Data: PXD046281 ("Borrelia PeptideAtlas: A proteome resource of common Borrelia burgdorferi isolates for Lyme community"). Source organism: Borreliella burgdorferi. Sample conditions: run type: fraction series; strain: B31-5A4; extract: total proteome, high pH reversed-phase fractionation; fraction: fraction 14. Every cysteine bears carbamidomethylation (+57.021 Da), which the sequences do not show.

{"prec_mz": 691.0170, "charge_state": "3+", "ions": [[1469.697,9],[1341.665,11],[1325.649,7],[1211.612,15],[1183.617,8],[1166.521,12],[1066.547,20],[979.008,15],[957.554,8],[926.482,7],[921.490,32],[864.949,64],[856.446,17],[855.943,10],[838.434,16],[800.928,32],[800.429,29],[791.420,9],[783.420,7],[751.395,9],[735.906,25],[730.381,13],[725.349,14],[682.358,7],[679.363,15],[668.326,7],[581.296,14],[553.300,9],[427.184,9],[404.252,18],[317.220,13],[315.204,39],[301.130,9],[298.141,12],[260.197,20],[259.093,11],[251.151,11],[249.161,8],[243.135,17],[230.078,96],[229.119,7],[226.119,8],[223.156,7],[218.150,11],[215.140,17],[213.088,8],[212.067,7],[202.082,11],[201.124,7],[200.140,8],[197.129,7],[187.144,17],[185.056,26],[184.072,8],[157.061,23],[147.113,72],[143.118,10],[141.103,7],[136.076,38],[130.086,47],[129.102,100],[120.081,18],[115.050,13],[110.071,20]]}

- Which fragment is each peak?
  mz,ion
147.113,y1 +K
260.197,y2 +L
317.220,y3 +G
404.252,y4 +S
730.381,y6 +YY
679.363,y11++
735.906,y12++ +I
800.429,y13++ +E
864.949,y14++ +E
921.490,y15++ +L
979.008,y16++ +N(+0.98)
230.078,b2 +NN(+0.98)
1341.665,b11
129.102,y1-H2O
130.086,y1-NH3
1211.612,y10-H2O
791.420,y13-H2O++
855.943,y14-H2O++
212.067,b2-H2O
202.082,a2
201.124,int N(+0.98)L-CO
215.140,int LE-CO
229.119,int N(+0.98)L
243.135,int LE
259.093,int EE
136.076,imm(Y)
800.928,y13++ M+1
856.446,y14-H2O++ M+1

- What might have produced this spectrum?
  NN(+0.98)LEEIKIRDDYYSGLK - 0.85; alternatively N(+0.98)NLEEIKIRDDYYSGLK - 0.10

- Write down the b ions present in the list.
  b2 and b11.

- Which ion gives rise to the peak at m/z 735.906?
  The ion at m/z 735.906 is y12++, corresponding to the last 12 residues (IKIRDDYYSGLK), charge 2+.

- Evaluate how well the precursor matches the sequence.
  Taking 691.0163 as the calculated m/z, the error equals +1.1 ppm.

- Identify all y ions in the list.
  y1, y2, y3, y4, y6, y11, y12, y13, y14, y15 and y16.